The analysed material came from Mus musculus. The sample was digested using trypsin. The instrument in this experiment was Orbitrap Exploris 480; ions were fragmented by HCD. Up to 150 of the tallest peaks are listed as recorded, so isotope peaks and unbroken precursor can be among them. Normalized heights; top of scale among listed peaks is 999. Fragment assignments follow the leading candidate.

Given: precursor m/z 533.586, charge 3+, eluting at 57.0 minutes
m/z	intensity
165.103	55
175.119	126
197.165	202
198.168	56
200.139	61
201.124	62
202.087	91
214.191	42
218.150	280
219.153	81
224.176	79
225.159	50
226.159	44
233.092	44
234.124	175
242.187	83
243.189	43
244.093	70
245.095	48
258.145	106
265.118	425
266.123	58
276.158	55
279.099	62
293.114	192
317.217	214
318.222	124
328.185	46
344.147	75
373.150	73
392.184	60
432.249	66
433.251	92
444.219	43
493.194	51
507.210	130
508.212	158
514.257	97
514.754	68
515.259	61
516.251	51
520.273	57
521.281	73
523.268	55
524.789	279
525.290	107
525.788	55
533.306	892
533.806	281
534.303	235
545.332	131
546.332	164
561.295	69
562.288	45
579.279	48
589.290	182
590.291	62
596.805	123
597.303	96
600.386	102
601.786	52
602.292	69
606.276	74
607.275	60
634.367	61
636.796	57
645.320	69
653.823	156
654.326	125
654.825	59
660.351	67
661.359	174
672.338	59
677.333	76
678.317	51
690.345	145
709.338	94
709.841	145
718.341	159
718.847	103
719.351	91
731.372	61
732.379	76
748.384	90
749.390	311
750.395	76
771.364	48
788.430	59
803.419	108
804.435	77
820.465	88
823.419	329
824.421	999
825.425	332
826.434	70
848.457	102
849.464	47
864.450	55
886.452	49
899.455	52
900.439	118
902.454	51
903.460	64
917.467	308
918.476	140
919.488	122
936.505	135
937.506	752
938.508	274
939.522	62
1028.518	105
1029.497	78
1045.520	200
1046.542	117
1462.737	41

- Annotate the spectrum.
  y2 +EK: 276.158
y4 +RE: 561.295
y5 +E: 690.345
y6 +L: 803.419
y7 +N: 917.467
y8 +Q: 1045.520
y8++: 523.268
y9++ +F: 596.805
y10++ +N: 653.823
y11++ +E: 718.341
b2 +YE: 293.114
y2-H2O: 258.145
y5-H2O: 672.338
y7-H2O: 899.455
y7-NH3: 900.439
y8-NH3: 1028.518
y8-H2O++: 514.257
y10-NH3++: 645.320
y11-H2O++: 709.338
y11-NH3++: 709.841
a2: 265.118
a2 iso1: 266.123
y8-H2O++ iso1: 514.754
y8-H2O++ iso2: 515.259
y9++ iso1: 597.303
y10++ iso1: 654.326
y10++ iso2: 654.825
y11++ iso1: 718.847
y11++ iso2: 719.351
y7 iso1: 918.476

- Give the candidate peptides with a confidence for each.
  YENFQNLEREEK, very strong, 99%
Apparently also in the isolation window: KLYDIDVAK, charge 2, m/z 532.80; its peaks: y2 218.150, b2 242.187, y3 317.217, b4 520.273, y5 545.332, b6 748.384, y7 823.419, y8 936.505